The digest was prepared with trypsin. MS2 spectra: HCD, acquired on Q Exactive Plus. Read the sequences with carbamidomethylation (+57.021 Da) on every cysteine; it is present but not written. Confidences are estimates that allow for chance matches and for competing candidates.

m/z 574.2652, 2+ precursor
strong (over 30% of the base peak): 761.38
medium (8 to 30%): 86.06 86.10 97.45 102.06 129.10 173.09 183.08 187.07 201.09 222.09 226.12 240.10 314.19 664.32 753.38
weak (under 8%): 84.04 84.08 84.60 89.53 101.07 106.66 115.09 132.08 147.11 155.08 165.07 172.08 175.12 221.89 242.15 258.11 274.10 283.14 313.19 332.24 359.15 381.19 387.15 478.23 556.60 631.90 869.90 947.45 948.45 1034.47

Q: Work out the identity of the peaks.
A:
175.12 → y1
478.23 → y4
664.32 → y6
761.38 → y7
381.19 → y7++
947.45 → y9
1034.47 → y10
201.09 → b2
258.11 → b3
387.15 → b4
183.08 → b2-H2O
240.10 → b3-H2O
86.06 → a1
173.09 → a2
359.15 → a4
187.07 → int GE
274.10 → int SGE
84.04 → imm. E-H2O
102.06 → imm. E
948.45 → y9 isotope

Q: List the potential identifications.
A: [Acetyl]-ASGEPSVESSR (0.85)

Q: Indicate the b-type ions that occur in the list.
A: b2, b3 and b4.

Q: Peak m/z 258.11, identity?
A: m/z 258.11 is identified as b3, representing the first 3 residues (ASG), charge 1+.

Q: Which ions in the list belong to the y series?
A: y1, y4, y6, y7, y9 and y10.

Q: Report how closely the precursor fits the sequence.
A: A theoretical m/z of 574.2649 puts the error at +0.5 ppm.